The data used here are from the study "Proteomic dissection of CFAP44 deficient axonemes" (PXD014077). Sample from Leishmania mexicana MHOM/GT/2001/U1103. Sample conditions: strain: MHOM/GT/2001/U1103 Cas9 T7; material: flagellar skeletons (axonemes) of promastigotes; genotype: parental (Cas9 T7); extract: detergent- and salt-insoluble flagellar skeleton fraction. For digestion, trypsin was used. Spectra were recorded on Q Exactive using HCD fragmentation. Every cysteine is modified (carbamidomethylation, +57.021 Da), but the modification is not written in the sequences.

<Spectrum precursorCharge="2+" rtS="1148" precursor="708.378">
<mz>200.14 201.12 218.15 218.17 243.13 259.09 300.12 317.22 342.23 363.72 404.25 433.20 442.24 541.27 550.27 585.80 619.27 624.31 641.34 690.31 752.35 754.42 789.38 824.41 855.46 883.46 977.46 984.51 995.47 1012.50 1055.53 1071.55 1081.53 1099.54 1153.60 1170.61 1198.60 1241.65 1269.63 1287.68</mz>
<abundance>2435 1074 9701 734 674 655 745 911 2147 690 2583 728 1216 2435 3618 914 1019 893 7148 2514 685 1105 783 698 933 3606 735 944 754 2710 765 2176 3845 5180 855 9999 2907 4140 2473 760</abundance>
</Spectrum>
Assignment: RGKPSDLEESVAK (confidence 0.99)
Modified residues: none; Formula: C59H102N18O22; Explained intensity: 87%; Backbone bonds with an ion: 9 of 12; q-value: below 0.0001; Organism: Leishmania mexicana
Ion assignments:
218.15 y2 +AK
317.22 y3 +V
404.25 y4 +S
977.46 y9
342.23 b3 +RGK
641.34 b6 +PSD
754.42 b7 +L
883.46 b8 +E
442.24 b8(2+)
1012.50 b9 +E
1099.54 b10 +S
550.27 b10(2+)
1198.60 b11 +V
1269.63 b12 +A
200.14 y2-H2O
201.12 y2-NH3
1241.65 y12-H2O
624.31 b6-NH3
995.47 b9-NH3
1081.53 b10-H2O
541.27 b10-H2O(2+)
855.46 a8
984.51 a9
1071.55 a10
1170.61 a11
243.13 int LE
259.09 int EE
300.12 int PSD